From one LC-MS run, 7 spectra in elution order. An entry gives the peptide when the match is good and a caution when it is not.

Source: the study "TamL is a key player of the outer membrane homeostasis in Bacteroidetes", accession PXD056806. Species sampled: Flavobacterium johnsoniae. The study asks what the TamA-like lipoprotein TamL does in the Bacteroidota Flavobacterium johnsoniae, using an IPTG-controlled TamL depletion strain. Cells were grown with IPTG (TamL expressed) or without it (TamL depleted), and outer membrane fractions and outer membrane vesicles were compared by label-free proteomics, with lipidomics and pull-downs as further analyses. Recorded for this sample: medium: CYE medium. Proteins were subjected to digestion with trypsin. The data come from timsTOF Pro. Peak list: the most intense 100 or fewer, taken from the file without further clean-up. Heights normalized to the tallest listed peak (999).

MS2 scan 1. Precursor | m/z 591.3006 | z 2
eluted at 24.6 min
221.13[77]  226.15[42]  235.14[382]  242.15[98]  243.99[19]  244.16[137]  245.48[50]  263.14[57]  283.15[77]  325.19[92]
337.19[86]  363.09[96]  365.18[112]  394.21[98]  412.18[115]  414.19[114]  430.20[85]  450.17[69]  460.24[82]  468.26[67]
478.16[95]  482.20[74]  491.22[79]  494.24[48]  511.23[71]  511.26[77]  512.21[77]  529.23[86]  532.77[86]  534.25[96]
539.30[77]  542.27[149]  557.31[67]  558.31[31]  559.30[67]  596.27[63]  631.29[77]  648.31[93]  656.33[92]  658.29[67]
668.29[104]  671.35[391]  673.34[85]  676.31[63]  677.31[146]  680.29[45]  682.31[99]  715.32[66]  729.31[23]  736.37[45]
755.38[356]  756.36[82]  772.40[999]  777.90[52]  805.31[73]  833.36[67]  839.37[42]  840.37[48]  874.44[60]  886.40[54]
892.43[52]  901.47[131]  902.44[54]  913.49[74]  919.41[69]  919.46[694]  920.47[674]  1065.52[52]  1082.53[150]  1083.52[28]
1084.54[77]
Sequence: VYFTNQNAPK (0.99)
Theoretical neutral mass: 1180.5877 Da
Precursor error: -0.9 ppm
Intensity explained: 45%
Fragment assignments: 226.15 [y2-H2O], 235.14 [a2], 244.16 [y2], 263.14 [b2], 460.24 [y8^2+], 511.26 [b4], 557.31 [y5], 558.31 [y5 isotope], 671.35 [y6], 772.40 [y7], 902.44 [y8-NH3], 919.46 [y8], 920.47 [y8 isotope], 1082.53 [y9]

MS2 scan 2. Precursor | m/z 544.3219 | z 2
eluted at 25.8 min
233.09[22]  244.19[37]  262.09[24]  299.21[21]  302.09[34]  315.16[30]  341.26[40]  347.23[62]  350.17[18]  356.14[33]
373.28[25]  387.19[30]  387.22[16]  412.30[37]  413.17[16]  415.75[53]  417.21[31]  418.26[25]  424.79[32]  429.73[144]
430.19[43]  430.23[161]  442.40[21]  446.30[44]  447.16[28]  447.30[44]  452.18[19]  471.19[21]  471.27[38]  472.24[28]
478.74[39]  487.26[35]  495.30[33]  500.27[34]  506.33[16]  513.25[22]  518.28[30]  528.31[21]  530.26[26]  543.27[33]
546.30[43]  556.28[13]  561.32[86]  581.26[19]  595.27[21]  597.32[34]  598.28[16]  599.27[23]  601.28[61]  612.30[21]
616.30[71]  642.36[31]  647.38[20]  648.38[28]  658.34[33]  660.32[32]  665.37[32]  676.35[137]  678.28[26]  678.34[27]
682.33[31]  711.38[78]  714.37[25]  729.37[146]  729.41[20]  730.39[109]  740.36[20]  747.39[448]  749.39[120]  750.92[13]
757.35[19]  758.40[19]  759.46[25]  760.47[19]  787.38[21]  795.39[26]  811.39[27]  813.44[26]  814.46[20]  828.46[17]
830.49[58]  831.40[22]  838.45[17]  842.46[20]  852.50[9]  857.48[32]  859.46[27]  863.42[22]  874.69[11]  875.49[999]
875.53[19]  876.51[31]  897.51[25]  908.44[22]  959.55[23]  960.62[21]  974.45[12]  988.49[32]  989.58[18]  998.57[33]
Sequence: VIKADDVSLK (0.99)
Theoretical neutral mass: 1086.6285 Da
Precursor error: +0.7 ppm
Intensity explained: 47%
Fragment assignments: 341.26 [b3], 347.23 [y3], 412.30 [b4], 429.73 [y8-NH3^2+], 446.30 [y4], 471.27 [b9^2+], 561.32 [y5], 642.36 [b6], 658.34 [y6-H2O], 676.35 [y6], 729.37 [y7-H2O], 747.39 [y7], 828.46 [b8], 857.48 [y8-H2O], 875.49 [y8]

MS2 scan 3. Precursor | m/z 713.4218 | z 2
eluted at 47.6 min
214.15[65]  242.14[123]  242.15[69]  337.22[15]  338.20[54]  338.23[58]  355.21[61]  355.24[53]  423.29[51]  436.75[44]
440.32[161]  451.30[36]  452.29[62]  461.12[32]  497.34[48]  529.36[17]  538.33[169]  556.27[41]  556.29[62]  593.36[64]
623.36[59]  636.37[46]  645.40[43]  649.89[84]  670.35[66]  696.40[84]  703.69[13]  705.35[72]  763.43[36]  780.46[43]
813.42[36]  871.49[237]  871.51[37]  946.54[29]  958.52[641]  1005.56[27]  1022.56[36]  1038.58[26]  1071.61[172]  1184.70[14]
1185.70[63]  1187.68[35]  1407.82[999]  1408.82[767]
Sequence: QIIISPEQIKEK (0.45); else QILISPEQIKEK (0.45)
Fragment assignments for the first candidate: 242.15 [b2], 355.24 [b3], 451.30 [b4-NH3], 538.33 [b5-NH3], 645.40 [y5], 871.49 [y7], 958.52 [y8], 1005.56 [b9-NH3], 1071.61 [y9], 1184.70 [y10]

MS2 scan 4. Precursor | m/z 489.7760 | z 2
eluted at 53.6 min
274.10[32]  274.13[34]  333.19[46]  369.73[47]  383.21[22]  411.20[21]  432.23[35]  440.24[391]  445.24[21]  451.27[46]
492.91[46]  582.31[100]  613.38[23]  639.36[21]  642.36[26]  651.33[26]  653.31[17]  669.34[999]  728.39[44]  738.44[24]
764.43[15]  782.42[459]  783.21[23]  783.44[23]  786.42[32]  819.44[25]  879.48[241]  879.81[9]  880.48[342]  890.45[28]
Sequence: VPISMIYR (0.99)
Theoretical neutral mass: 977.5368 Da
Precursor error: +0.6 ppm
Intensity explained: 72%
Fragment assignments: 383.21 [y6-NH3^2+], 440.24 [y7^2+], 451.27 [y3], 582.31 [y4], 651.33 [y5-H2O], 669.34 [y5], 764.43 [y6-H2O], 782.42 [y6], 786.42 [b7-H2O], 879.48 [y7]

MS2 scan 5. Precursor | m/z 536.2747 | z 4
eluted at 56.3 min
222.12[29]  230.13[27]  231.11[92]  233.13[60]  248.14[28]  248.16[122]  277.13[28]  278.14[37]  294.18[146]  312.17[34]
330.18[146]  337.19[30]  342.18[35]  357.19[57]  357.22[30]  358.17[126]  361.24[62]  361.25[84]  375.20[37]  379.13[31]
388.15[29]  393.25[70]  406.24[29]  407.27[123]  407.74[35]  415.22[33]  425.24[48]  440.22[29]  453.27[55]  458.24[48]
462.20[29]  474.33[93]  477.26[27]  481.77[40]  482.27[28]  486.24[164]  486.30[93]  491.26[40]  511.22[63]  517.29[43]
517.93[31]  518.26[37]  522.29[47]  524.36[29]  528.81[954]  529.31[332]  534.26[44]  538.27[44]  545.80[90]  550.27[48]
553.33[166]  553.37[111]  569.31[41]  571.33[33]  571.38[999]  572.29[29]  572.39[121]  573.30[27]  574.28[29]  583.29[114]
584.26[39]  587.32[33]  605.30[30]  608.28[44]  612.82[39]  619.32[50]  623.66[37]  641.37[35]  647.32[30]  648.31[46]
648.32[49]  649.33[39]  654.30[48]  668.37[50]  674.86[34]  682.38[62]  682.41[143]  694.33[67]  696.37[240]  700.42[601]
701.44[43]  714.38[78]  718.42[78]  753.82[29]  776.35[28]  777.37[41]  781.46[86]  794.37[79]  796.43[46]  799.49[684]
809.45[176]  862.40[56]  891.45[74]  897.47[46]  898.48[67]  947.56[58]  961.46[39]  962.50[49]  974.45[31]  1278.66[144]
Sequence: EKPYFEASTGADKPVEVKF (0.90)
Theoretical neutral mass: 2141.0681 Da
Precursor error: +0.7 ppm
Intensity explained: 7%
Fragment assignments: 294.18 [y2], 337.19 [b3-H2O], 393.25 [y3], 518.26 [b4], 522.29 [y4], 587.32 [y11-NH3^2+], 647.32 [b5-H2O], 648.31 [b5-NH3], 674.86 [y13^2+], 718.42 [y6], 776.35 [b6-H2O], 794.37 [b6]

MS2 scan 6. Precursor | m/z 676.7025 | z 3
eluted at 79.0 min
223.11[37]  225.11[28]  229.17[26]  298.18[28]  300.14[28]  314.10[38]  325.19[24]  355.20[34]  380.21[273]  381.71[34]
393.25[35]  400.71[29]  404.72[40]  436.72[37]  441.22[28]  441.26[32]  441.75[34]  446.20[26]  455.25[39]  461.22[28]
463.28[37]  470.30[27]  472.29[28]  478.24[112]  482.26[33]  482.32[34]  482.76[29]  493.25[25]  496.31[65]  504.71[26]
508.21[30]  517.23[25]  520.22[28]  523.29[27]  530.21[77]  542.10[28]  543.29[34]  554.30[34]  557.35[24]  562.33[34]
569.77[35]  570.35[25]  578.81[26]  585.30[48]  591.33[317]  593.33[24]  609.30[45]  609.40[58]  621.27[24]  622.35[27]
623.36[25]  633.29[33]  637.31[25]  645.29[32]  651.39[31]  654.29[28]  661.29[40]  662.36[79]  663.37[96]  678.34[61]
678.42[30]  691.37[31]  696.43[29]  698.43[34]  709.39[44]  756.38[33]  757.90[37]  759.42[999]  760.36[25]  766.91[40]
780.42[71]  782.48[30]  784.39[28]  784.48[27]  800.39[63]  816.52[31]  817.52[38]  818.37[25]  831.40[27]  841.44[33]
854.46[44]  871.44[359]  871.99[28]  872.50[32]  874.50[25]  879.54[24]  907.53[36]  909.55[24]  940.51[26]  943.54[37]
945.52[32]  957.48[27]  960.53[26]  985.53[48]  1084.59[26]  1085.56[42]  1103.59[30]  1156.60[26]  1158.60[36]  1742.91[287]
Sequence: SVVPLISGTAC(cam)AIPAIMATR (0.99)
Theoretical neutral mass: 2027.0908 Da
Precursor error: -2.5 ppm
Intensity explained: 46%
Fragment assignments: 380.21 [y7^2+], 461.22 [y4-NH3], 463.28 [y9-H2O^2+], 478.24 [y4], 496.31 [b5], 578.81 [y11-H2O^2+], 591.33 [y5], 609.40 [b6], 662.36 [y6], 678.42 [b7-H2O], 696.43 [b7], 757.90 [y15-H2O^2+], 759.42 [y7], 766.91 [y15^2+], 907.53 [b10-H2O], 943.54 [y9], 1085.56 [b11], 1103.59 [y10], 1156.60 [b12], 1742.91 [y17]

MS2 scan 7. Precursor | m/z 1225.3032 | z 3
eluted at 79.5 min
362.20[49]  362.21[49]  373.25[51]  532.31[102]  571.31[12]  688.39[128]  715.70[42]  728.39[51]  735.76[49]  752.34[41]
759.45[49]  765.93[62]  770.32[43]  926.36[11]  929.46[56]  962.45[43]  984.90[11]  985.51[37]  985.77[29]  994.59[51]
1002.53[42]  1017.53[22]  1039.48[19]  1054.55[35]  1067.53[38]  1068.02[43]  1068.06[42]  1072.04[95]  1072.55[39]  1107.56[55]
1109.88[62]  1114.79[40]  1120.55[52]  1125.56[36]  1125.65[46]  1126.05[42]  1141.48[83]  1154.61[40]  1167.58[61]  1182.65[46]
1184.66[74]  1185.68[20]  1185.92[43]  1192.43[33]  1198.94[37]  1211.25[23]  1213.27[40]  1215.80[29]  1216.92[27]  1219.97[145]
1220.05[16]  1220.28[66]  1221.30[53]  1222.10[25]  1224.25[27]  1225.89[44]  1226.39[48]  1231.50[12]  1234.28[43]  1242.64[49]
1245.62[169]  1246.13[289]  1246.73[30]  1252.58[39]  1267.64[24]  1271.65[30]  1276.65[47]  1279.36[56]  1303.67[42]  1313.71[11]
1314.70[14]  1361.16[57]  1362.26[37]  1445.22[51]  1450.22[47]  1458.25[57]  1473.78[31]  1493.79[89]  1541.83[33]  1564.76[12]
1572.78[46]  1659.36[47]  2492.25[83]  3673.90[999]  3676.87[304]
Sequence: VDLIETGLIDSDKDGVADLYDLEPNTIAGVAVNTK (0.90)
Theoretical neutral mass: 3672.8622 Da
Precursor error: +7.0 ppm
Intensity explained: 44%
Fragment assignments: 362.20 [y3], 532.31 [y5], 688.39 [y7], 728.39 [b7], 759.45 [y8], 985.51 [b19^2+], 1002.53 [y19^2+], 1072.04 [y21-NH3^2+], 1184.66 [y12], 1185.68 [y12 isotope], 1245.62 [b23^2+], 1246.13 [b23^2+ isotope], 1271.65 [b12], 1313.71 [y13], 1458.25 [b27^2+], 1473.78 [y28^2+], 1493.79 [y29-NH3^2+], 1541.83 [y15], 3673.90 [precursor]